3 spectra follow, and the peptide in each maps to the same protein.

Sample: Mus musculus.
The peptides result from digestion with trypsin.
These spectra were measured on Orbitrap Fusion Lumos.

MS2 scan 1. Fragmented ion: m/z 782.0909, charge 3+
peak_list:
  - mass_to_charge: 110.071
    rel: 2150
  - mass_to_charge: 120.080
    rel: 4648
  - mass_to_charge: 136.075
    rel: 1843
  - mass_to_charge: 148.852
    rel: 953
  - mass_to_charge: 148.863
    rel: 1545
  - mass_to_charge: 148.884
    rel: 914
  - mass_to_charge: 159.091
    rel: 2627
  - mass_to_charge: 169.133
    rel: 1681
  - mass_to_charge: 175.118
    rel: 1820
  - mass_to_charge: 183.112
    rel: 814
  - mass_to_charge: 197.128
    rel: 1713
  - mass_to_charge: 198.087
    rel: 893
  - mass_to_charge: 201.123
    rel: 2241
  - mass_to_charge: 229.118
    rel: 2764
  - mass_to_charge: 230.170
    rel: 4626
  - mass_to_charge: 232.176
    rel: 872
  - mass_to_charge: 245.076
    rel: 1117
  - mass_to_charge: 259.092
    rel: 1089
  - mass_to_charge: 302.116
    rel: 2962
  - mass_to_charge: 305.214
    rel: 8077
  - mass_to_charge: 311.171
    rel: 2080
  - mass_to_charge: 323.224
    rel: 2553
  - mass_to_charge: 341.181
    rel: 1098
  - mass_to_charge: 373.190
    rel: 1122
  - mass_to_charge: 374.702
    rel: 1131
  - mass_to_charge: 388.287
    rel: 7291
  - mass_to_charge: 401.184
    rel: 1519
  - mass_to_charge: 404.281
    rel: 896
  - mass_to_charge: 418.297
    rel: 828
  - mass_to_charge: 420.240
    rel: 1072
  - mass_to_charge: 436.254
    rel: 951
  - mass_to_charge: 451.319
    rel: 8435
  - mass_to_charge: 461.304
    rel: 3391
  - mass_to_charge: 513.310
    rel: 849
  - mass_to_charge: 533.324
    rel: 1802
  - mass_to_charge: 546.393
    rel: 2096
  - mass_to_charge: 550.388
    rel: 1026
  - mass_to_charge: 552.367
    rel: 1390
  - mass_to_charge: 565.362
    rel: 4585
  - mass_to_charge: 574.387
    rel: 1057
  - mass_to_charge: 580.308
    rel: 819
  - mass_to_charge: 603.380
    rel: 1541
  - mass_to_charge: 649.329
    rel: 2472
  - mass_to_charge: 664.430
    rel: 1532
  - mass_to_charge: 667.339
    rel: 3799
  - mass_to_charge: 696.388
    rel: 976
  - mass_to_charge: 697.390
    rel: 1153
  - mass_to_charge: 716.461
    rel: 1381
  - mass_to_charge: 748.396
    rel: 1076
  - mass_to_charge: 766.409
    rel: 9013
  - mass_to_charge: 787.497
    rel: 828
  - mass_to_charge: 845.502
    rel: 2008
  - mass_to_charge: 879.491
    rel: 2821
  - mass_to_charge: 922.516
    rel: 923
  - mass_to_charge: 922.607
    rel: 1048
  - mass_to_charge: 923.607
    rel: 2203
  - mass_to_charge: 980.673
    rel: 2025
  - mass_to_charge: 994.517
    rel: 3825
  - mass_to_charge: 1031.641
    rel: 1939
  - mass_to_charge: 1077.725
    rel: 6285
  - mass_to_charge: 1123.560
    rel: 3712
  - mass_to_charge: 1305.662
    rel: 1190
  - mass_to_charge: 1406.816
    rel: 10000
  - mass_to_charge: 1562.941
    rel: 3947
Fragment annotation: {"451.319": "y1 +K(tmtpro)", "565.362": "y2 +N", "664.430": "y3 +V", "922.516": "y5 +EE", "436.254": "b1 +(tmtpro)-M", "580.308": "b3 +GS", "667.339": "b4 +S", "766.409": "b5 +V", "879.491": "b6 +I", "994.517": "b7 +D", "1123.560": "b8 +E", "649.329": "b4-H2O", "748.396": "b5-H2O", "1305.662": "b10-H2O", "305.214": "whole tag"}
Sequence: (tmtpro)-MGSSVIDEISVEEVNK(tmtpro)
Confidence: 99%

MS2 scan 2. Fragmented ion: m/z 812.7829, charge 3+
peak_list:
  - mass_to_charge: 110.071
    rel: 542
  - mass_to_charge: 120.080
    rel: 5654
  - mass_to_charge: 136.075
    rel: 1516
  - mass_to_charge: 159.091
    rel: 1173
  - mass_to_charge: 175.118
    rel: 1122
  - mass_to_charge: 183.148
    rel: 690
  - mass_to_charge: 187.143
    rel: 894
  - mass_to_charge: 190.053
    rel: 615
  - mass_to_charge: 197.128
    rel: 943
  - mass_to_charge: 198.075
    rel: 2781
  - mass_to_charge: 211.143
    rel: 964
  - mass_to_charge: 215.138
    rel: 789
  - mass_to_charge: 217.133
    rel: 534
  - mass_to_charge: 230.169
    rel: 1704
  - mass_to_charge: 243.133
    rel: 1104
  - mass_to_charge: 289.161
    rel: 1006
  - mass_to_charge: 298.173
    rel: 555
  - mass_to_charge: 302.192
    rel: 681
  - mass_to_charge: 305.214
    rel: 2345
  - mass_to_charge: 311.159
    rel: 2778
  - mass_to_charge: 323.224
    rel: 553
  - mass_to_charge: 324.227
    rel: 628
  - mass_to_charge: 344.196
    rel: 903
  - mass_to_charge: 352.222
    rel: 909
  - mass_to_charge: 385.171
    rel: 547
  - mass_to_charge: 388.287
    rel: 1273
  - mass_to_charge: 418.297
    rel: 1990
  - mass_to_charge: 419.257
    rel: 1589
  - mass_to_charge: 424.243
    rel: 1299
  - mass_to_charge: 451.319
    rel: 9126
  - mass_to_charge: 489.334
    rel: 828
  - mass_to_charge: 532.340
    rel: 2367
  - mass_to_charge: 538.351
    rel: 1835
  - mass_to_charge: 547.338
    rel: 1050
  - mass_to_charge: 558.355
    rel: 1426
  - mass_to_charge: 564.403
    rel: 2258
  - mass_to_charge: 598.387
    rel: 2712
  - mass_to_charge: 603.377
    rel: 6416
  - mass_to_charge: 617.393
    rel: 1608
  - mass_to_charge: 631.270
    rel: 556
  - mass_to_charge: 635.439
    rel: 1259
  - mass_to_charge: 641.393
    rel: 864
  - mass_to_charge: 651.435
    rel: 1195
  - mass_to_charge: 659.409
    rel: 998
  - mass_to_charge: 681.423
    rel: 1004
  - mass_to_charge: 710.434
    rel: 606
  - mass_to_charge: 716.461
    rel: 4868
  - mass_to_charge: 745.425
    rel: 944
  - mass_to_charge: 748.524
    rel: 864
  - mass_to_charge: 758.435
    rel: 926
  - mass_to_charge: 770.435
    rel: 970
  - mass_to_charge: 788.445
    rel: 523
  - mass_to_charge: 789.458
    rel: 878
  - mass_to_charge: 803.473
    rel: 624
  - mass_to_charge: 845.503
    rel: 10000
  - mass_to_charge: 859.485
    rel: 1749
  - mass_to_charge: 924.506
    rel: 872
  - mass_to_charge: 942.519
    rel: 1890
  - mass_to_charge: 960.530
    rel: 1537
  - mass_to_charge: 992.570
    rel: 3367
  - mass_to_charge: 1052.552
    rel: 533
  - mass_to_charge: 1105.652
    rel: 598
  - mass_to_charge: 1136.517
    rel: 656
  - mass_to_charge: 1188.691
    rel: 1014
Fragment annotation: {"451.319": "y1 +K(tmtpro)", "598.387": "y2 +F", "745.425": "y3 +M(ox)", "419.257": "b1 +(tmtpro)-N", "532.340": "b2 +I", "603.377": "b3 +A", "716.461": "b4 +I", "845.503": "b5 +E", "992.570": "b6 +F", "1105.652": "b7 +L", "681.423": "y3-CH4SO", "924.506": "y5-CH4SO", "1188.691": "b8-H2O", "187.143": "internal LT-CO", "197.128": "internal LT-H2O", "215.138": "internal LT", "243.133": "internal IE", "120.080": "F immonium", "305.214": "whole tag"}
Sequence: (tmtpro)-NIAIEFLTLENEM(ox)FK(tmtpro)
Confidence: 99%

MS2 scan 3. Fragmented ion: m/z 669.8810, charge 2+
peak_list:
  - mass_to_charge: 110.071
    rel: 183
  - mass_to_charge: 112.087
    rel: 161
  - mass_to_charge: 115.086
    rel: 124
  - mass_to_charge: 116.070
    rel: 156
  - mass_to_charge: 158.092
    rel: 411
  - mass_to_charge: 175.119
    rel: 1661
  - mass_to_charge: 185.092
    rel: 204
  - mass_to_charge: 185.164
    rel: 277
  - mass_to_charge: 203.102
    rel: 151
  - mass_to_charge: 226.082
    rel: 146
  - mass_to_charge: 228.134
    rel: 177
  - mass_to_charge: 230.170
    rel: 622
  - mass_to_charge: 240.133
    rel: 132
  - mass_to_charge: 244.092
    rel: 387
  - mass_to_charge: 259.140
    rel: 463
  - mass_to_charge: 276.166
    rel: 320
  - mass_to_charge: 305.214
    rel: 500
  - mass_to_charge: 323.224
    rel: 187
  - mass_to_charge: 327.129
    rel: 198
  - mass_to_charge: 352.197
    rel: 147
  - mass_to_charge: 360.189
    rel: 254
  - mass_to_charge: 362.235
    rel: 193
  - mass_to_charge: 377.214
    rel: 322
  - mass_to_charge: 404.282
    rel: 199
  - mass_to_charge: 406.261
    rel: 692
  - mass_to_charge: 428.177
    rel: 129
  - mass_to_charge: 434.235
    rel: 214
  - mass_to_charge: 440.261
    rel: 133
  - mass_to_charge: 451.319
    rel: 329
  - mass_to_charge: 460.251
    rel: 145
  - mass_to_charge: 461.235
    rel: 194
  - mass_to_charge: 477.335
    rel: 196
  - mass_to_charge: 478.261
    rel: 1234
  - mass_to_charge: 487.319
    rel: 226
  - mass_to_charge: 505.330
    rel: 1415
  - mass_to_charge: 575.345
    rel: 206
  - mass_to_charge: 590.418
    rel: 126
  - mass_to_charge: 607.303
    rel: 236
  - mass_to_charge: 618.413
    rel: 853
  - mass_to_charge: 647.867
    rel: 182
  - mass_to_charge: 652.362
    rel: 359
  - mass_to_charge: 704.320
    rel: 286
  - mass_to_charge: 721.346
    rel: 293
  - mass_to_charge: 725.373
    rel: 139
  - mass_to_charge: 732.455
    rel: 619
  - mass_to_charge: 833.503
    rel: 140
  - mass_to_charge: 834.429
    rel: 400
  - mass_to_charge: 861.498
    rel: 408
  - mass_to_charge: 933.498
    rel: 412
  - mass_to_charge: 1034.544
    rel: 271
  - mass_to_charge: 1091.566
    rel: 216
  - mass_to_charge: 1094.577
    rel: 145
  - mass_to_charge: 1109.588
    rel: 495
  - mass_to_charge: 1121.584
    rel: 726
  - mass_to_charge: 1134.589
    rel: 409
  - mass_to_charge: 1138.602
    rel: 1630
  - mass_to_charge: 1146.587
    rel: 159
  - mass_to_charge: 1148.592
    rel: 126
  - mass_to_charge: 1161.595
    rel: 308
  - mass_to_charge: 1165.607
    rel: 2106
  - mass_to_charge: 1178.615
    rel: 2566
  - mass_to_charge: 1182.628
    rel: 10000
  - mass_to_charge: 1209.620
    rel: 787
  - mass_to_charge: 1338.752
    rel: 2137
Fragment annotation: {"175.119": "y1 +R", "276.166": "y2 +T", "377.214": "y3 +T", "478.261": "y4 +T", "607.303": "y5 +E", "721.346": "y6 +N", "834.429": "y7 +I", "933.498": "y8 +V", "406.261": "b1 +(tmtpro)-T", "505.330": "b2 +V", "618.413": "b3 +I", "732.455": "b4 +N", "861.498": "b5 +E", "158.092": "y1-NH3", "259.140": "y2-NH3", "360.189": "y3-NH3", "460.251": "y4-H2O", "461.235": "y4-NH3", "704.320": "y6-NH3", "487.319": "b2-H2O", "477.335": "a2", "590.418": "a3", "833.503": "a5", "1338.752": "precursor", "112.087": "R-NH3 immonium", "305.214": "whole tag"}
Sequence: (tmtpro)-TVINETTTR
Confidence: 99%

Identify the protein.
Structural maintenance of chromosomes protein 4 (Smc4, Q8CG47).

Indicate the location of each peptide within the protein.
NIAIEFLTLENEMFK (301-315), TVINETTTR (435-443), MGSSVIDEISVEEVNK (761-776).

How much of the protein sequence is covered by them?
3% (40 of 1286 residues).